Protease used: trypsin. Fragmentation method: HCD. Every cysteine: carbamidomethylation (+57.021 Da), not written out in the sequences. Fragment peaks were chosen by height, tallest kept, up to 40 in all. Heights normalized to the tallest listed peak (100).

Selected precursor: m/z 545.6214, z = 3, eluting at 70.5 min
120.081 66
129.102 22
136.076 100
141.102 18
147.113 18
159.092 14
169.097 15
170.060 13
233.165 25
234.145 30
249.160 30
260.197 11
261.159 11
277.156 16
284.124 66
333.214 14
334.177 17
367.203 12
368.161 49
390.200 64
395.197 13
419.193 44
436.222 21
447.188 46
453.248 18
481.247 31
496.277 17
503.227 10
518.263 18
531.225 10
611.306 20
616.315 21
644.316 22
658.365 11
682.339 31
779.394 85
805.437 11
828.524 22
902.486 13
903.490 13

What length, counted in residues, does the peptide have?
The peptide is 14 residues long.

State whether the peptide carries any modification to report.
Modifications to report: none.

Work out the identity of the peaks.
147.113 → y1 +K
234.145 → y2 +S
333.214 → y3 +V
496.277 → y4 +Y
611.306 → y5 +D
682.339 → y6 +A
779.394 → y7 +P
390.200 → y7++
277.156 → b2 +YI
481.247 → b4 +FG
129.102 → y1-H2O
249.160 → a2
453.248 → a4
141.102 → internal-PA-CO
169.097 → internal-PA
233.165 → internal-IF-CO
261.159 → internal-IF
284.124 → internal-PAD
334.177 → internal-GYL
368.161 → internal-FGY
447.188 → internal-PADY
120.081 → imm F
136.076 → imm Y

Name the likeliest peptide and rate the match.
#1 YIFGYLVPADYVSK (99%)